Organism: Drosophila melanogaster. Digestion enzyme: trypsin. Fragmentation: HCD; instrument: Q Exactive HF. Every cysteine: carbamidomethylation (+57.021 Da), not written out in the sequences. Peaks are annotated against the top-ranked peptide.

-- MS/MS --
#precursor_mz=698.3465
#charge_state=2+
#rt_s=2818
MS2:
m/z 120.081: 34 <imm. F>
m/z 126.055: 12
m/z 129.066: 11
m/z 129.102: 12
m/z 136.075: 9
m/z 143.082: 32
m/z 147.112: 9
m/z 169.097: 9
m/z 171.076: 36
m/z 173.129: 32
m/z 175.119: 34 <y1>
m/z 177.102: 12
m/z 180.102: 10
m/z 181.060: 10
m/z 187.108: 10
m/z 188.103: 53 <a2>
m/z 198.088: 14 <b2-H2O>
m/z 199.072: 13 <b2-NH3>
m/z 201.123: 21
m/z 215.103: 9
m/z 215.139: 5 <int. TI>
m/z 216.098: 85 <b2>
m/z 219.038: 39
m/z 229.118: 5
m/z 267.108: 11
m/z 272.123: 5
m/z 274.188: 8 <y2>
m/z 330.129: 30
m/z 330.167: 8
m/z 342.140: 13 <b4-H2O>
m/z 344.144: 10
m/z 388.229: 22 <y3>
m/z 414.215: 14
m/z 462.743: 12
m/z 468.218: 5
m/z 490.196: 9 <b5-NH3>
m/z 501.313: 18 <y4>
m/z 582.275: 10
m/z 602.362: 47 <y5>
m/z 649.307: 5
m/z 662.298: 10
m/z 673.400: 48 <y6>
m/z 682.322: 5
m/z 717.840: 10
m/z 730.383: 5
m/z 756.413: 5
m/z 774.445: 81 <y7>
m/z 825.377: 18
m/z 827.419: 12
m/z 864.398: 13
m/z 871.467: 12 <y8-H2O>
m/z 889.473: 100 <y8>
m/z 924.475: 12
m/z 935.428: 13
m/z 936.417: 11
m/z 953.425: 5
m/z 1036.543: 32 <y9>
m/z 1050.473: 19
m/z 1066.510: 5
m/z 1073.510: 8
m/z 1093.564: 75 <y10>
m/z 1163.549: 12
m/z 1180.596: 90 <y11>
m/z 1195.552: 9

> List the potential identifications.
1. NTSGFDTATINVR	0.99

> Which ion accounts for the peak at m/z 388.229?
The ion y3 accounts for m/z 388.229: the last 3 residues (NVR), charge 1+.

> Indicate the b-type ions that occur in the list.
b2.

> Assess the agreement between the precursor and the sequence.
Calculated m/z 698.3468 implies an error of -0.4 ppm.

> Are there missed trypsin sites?
Zero missed sites.